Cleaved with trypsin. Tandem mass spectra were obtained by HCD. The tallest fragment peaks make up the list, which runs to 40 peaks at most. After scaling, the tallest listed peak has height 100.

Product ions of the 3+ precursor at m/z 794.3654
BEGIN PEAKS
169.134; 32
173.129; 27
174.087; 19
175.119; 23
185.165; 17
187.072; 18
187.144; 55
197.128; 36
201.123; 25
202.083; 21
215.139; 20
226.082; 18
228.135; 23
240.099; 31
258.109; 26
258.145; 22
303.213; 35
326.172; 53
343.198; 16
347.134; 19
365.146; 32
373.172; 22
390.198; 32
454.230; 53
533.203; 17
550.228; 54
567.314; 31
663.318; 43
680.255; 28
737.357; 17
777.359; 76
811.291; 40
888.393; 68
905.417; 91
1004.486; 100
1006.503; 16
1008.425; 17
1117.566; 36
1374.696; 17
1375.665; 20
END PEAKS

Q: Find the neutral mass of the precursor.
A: 2380.074 Da. Working: subtract the proton mass 1.00728 from the m/z, then multiply by 3.

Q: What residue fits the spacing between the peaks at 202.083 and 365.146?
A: Peak-to-peak difference 163.063; matches tyrosine (Y), residue mass 163.063.

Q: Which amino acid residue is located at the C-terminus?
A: K (lysine).

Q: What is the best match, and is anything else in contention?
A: NSYGEEMPVEQLVQNLC[+57.0215]NEK (99%)

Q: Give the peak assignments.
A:
mz,ion
169.13,int(PV-CO)
174.09,a2
187.07,int(GE)
197.13,int(PV)
202.08,b2
228.14,int(VQ)
240.10,int(EQ-H2O)
258.11,int(EQ)
258.15,y2-H2O
326.17,int(PVE)
347.13,b3-H2O
365.15,b3
373.17,y3-NH3
390.20,y3
454.23,int(PVEQ)
533.20,b5-H2O
550.23,y4
567.31,int(PVEQL)
663.32,y5
680.26,b6
777.36,y6
811.29,b7
888.39,y7-NH3
905.42,y7
1004.49,y8
1117.57,y9

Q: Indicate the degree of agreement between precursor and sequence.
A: Taking 794.3631 as the calculated m/z, the error equals +2.9 ppm.

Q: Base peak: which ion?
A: The peak at m/z 1004.486 belongs to y8, i.e. the last 8 residues (VQNLCNEK), charge 1+.

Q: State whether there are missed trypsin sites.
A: None.

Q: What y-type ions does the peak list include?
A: y3, y4, y5, y6, y7, y8 and y9.